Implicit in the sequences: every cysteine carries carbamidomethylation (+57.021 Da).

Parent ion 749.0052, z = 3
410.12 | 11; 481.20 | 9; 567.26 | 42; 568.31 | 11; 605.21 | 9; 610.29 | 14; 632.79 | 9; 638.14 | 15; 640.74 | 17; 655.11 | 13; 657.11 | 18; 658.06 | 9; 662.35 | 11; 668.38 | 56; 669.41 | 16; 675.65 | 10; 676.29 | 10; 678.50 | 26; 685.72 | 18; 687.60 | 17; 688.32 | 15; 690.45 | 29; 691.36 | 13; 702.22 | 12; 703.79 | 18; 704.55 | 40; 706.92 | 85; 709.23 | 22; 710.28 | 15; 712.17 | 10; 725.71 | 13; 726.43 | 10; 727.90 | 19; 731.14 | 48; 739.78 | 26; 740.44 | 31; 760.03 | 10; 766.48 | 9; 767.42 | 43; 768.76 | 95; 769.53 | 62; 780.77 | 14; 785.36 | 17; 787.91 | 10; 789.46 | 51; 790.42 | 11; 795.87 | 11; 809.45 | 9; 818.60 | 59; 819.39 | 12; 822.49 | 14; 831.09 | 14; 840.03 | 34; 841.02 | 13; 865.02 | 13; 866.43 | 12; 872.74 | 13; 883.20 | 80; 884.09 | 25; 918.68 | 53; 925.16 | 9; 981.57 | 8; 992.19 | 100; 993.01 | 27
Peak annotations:
567.26: y5
668.38: y6
767.42: y7
866.43: y8
981.57: y9
662.35: y12 2+
712.17: y13 2+
768.76: y15 2+
818.60: y16 2+
883.20: y17 2+
918.68: y18 2+
992.19: y19 2+
410.12: b3
481.20: b4
610.29: b5
709.23: b6
766.48: b7
632.79: b12 2+
690.45: b13 2+
789.46: b15 2+
840.03: b16 2+
568.31: y5 isotope
669.41: y6 isotope
Best hit: DM[Oxidation]FAEVGGVDRADVVTGYDGR
Confidence: 99%
Molecular formula: C94H145N27O35S | Theoretical neutral mass: 2244.0117 Da | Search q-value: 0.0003 | From protein: Gbp1p (GBP1, Q39568) | Position in protein: 161-181 | Measured neutral mass: 2243.994 Da | Order taken from the database: D1-M2, D10-A12, G17-R21

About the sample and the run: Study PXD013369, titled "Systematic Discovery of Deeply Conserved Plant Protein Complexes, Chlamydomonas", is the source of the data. Material from Chlamydomonas reinhardtii was analysed. The proteins had been digested by trypsin. MS2 resolution: low (0.5 m/z tolerance).